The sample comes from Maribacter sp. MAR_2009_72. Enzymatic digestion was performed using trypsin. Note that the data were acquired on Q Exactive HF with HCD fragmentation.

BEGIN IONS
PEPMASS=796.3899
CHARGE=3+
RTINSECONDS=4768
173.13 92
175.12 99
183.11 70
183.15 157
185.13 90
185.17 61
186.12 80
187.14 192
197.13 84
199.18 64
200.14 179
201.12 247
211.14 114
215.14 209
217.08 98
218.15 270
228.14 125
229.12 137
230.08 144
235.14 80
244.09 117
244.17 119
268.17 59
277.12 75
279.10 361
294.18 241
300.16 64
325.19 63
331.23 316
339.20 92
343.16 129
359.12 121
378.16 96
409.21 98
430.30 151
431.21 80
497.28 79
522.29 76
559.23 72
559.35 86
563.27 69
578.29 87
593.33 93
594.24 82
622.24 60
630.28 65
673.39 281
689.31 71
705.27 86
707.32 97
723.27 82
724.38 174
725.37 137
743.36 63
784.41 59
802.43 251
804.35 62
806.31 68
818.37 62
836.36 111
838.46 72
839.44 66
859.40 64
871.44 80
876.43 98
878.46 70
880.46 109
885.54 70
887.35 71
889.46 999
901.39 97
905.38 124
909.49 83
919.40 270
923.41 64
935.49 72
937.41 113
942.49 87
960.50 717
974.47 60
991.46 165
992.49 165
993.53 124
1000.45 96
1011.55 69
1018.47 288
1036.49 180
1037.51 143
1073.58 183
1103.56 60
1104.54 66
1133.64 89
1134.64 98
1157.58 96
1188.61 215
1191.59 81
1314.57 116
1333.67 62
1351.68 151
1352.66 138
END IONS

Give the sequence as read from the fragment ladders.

The uncharged mass of the precursor at m/z 796.3899 (3+) is 2386.148 Da.

In the y series, reading runs from the C-terminus and begins at water plus a proton (19.018):
y2 218.15: +199.13 = a mass that would fit A + K
y3 331.23: +113.08 = L/I
y4 430.30: +99.07 = V
y5 559.35: +129.05 = E
y6 673.39: +114.04 = N
y7 802.43: +129.04 = E
y8 889.46: +87.03 = S
y9 960.50: +71.04 = A
y10 1073.58: +113.08 = L/I
y11 1188.61: +115.03 = D
y12 1351.68: +163.07 = Y
Difference between MH+ and the last y ion: 1035.48 = a gap, left open

Series: b; read from: N-terminus; start: a proton (1.007):
b2 215.14: +214.13 = a mass that would fit L/I + T
b4 431.21: +216.07 = a mass that would fit D + T, or E + S
b5 578.29: +147.08 = F
b6 707.32: +129.03 = E
b7 836.36: +129.04 = E
b8 937.41: +101.05 = T
b9 1036.49: +99.08 = V
b11 1314.57: +278.08 = a mass that would fit D + Y, or M + M(+15.99)

Reading, N- to C-terminus: [214.13][216.07]FEETVYDLASENEVL[199.13] (unresolved stretches are given as masses). Any L could be I.

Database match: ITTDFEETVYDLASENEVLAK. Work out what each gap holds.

214.13: IT, 214.132 by calculation
216.07: TD, 216.075 by calculation
199.13: AK, 199.132 by calculation
The whole peptide comes to 2386.143 Da, against 2386.148 measured.

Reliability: near certain
Ions assigned: 218.15 -> y2; 331.23 -> y3; 430.30 -> y4; 559.35 -> y5; 673.39 -> y6; 802.43 -> y7; 889.46 -> y8; 960.50 -> y9; 1073.58 -> y10; 1188.61 -> y11; 1351.68 -> y12; 215.14 -> b2; 431.21 -> b4; 578.29 -> b5; 707.32 -> b6; 836.36 -> b7; 937.41 -> b8; 1036.49 -> b9; 1314.57 -> b11; 200.14 -> y2-H2O; 201.12 -> y2-NH3; 942.49 -> y9-H2O; 1333.67 -> y12-H2O; 197.13 -> b2-H2O; 689.31 -> b6-H2O; 919.40 -> b8-H2O; 1018.47 -> b9-H2O; 187.14 -> a2; 185.13 -> int. LA; 217.08 -> int. TD; 229.12 -> int. DL; 244.09 -> int. EN; 277.12 -> int. FE; 279.10 -> int. YD; 300.16 -> int. DLA; 343.16 -> int. NEV; 378.16 -> int. VYD